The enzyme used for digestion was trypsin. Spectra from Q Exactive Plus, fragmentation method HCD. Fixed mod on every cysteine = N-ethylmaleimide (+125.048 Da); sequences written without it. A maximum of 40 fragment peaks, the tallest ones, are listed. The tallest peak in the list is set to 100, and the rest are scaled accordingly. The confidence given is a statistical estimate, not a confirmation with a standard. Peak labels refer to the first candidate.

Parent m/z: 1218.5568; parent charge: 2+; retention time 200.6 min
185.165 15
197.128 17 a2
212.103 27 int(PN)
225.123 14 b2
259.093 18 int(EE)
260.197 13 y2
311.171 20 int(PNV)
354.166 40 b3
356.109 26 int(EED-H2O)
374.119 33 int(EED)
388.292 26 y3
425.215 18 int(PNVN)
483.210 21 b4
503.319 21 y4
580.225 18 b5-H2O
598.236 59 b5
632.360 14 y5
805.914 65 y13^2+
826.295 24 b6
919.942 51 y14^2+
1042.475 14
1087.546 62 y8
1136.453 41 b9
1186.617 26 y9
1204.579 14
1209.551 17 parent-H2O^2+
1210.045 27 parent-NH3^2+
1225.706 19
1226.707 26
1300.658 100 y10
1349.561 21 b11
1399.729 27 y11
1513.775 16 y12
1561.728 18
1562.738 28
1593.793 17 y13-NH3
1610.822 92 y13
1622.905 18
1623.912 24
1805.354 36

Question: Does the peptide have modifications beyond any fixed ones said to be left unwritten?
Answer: Yes. To report: cyclisation to pyroglutamate on the N-terminus.

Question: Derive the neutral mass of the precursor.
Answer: That works out to 2435.099 Da: (m/z − 1.00728) × 2.

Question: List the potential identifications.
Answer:
1. [Gln->pyro-Glu]-QLEEDCPNVNVNCLEDKIK (99%)

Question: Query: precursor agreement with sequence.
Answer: The calculated m/z equals 1218.5565; accordingly, the error equals +0.2 ppm.

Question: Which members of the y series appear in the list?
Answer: y2, y3, y4, y5, y8, y9, y10, y11, y12, y13 and y14.

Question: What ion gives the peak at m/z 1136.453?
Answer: That's b9 at m/z 1136.453, in other words the first 9 residues (QLEEDCPNV), charge 1+.